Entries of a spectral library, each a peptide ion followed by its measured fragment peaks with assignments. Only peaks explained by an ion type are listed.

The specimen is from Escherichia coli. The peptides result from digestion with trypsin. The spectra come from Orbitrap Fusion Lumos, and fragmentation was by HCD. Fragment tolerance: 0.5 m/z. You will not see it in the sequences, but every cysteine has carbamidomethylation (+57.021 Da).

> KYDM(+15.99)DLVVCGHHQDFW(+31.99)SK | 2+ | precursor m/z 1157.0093
129.2=84[y1-H2O] 136.2=43[immonium Y] 234.2=29[y2] 389.3=29[b3-H2O]
407.3=51[b3] 452.2=28[y3] 599.3=62[y4] 669.3=32[b5]
714.3=49[y5] 842.4=43[y6] 979.4=100[y7] 1173.5=35[y9]
1333.5=40[y10] 1432.6=33[y11] 1433.6=32[y11 13C]
Posterior probability: 90%